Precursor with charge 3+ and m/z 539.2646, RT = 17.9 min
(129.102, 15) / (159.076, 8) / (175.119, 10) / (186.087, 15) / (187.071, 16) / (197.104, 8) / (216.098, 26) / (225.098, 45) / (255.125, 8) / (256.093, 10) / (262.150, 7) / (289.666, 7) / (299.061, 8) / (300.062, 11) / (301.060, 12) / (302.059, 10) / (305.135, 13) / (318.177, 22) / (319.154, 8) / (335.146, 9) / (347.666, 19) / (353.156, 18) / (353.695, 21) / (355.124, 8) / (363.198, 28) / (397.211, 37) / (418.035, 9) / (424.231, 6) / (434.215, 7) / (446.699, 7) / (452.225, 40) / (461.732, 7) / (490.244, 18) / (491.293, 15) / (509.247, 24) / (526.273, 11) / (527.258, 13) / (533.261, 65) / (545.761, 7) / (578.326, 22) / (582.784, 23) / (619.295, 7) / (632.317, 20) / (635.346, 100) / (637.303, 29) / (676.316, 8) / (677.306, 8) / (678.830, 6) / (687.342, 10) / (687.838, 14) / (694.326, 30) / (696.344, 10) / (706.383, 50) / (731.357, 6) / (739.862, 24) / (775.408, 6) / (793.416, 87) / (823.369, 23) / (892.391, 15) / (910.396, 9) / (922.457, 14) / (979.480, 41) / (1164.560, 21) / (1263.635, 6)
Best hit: HSQVGQGESAGSKTSR
Confidence: 99%
Other contenders: none in contention
Monoisotopic mass: 1614.7710 Da; Precursor error: +0.6 ppm; Share of listed intensity explained: 89%; Source protein: Filaggrin (FLG, P20930); Protein positions: 1573-1588; Protein's organism: Homo sapiens; Order not fixed by the main ion series: none
What each peak is:
SA internal	159.076
y1	175.119
GQ internal	186.087
GE internal	187.071
a2	197.104
SQ internal	216.098
b2	225.098
b5++	255.125
y2	262.150
y5++	289.666
y6++	318.177
b6++	319.154
b3-H2O	335.146
b7++	347.666
b3	353.156
y7++	353.695
y3	363.198
y8++	397.211
a4	424.231
b4-H2O	434.215
b9-H2O++	446.699
b4	452.225
y9++	461.732
y10++	490.244
y4	491.293
b5	509.247
parent-H2O+++	533.261
y11-NH3++	545.761
y5	578.326
y12++	582.784
b6-H2O	619.295
y13++	632.317
y6	635.346
b6	637.303
b7-H2O	676.316
b7-NH3	677.306
y14-H2O++	687.342
y14-NH3++	687.838
b7	694.326
y14++	696.344
y7	706.383
y15++	739.862
y8-H2O	775.408
y8	793.416
b8	823.369
b9-H2O	892.391
b9	910.396
y9	922.457
y10	979.480
y12	1164.560
y13	1263.635

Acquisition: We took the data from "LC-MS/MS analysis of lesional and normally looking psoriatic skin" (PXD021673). The sample originates from Homo sapiens. Experimental condition: material: healthy skin; clinical group: healthy volunteer. Digest: trypsin. Fragment spectra were generated by HCD and measured on Q Exactive.